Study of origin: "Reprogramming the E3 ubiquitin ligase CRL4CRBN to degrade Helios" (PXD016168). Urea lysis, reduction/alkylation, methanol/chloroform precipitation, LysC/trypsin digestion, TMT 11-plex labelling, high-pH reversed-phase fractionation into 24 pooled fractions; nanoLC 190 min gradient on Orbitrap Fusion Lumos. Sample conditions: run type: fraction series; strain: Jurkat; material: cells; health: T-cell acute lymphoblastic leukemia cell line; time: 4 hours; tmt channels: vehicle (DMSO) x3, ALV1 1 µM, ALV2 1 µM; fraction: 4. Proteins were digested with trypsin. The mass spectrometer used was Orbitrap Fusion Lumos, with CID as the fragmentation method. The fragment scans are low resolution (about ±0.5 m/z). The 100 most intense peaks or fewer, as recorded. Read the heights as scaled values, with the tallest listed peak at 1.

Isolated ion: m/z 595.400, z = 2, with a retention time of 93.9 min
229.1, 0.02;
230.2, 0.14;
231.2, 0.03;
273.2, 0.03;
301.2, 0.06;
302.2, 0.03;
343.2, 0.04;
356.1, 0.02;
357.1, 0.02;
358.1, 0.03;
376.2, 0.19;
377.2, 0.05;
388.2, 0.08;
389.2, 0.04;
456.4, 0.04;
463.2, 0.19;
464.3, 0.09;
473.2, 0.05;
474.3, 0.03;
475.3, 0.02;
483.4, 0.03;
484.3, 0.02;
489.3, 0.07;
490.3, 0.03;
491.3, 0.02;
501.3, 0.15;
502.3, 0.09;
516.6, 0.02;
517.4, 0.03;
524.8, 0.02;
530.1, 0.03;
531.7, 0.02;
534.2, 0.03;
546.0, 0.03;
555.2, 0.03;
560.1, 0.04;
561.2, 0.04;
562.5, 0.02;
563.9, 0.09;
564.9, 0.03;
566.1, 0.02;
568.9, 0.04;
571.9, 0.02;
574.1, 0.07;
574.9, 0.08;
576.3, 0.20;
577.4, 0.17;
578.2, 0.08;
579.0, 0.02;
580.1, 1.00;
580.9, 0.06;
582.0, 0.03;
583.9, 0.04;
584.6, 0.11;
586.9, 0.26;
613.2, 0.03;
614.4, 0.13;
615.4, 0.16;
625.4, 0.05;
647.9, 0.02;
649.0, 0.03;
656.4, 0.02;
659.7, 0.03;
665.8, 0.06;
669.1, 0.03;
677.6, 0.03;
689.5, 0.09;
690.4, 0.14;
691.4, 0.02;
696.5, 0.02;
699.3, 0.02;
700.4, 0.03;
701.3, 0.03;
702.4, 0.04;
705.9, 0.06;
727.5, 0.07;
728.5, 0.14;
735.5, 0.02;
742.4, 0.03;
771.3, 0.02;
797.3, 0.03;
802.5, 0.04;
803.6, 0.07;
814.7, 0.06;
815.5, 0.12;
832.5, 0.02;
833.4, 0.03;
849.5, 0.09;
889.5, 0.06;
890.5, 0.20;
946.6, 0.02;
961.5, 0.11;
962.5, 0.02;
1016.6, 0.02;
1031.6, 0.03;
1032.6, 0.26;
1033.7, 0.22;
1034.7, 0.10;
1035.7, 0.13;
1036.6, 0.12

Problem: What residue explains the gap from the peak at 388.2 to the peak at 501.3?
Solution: A residue mass of 113.1, that of leucine or isoleucine (L/I), matches the observed gap of 113.1.

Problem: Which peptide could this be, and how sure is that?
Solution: {"(+229.16)-ASILLSK(+229.16)": "fairly confident", "(+229.16)-ASLLLSK(+229.16)": "doubtful"}
Mass alone cannot separate the I and L versions.

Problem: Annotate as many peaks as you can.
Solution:
- y1, 376.2
- y2, 463.2
- y3, 576.3
- y4, 689.5
- y5, 802.5
- y6, 889.5
- b1, 301.2
- b2, 388.2
- b3, 501.3
- b4, 614.4
- b5, 727.5
- b3-H2O, 483.4
- a1, 273.2
- a3, 473.2
- y1 13C, 377.2

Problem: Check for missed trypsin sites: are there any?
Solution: No.

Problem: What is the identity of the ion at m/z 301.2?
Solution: The signal at m/z 301.2 is annotated b1: the first residue (A), charge 1+.